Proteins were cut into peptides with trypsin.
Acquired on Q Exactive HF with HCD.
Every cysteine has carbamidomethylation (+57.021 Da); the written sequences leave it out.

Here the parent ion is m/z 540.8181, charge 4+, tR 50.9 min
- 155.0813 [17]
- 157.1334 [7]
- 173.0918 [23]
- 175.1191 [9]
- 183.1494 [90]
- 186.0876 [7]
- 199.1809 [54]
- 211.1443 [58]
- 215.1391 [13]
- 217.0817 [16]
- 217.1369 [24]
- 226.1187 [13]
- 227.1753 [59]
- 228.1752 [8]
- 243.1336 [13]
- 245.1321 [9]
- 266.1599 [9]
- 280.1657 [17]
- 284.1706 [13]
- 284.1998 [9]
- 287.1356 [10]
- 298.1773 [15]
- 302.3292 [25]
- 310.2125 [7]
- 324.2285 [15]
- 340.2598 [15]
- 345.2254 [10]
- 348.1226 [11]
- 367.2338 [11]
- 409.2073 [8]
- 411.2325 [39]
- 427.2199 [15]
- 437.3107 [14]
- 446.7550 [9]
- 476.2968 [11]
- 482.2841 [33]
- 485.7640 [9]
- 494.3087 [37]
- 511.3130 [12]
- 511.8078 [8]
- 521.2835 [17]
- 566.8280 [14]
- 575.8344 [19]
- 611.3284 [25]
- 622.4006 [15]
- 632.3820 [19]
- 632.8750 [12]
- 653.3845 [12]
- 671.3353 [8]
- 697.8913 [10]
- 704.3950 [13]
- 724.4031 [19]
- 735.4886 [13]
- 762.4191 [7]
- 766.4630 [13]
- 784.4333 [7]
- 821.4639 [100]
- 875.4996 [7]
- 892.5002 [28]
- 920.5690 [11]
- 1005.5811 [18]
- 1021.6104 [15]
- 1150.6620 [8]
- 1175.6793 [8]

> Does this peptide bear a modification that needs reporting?
No modifications to list.

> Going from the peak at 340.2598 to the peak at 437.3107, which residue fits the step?
The gap equals 97.0509 and corresponds to proline (P), which has a residue mass of 97.0528.

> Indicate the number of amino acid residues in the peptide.
Residues: 19.

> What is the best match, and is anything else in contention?
* LIIPISEMLETGQIKPLHK	0.99

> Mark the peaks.
227.1753 is b2 | 199.1809 is a2 | 494.3087 is y4 | 632.3820 is y11 2+ | 575.8344 is y10 2+ | 280.1657 is internal-PIS-H2O | 427.2199 is internal-PISE | 298.1773 is internal-PIS | 340.2598 is b3 | 1021.6104 is y9 | 622.4006 is y5 | 324.2285 is internal-IIP | 566.8280 is y10-H2O 2+ | 437.3107 is b4 | 766.4630 is b7 | 284.1706 is y2 | 735.4886 is y6 | 511.3130 is y9 2+ | 476.2968 is y4-H2O | 348.1226 is internal-SEM | 920.5690 is y8 | 697.8913 is y12 2+ | 287.1356 is internal-TGQ | 266.1599 is y2-H2O | 1150.6620 is y10 | 762.4191 is y13 2+

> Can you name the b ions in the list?
b2, b3, b4 and b7.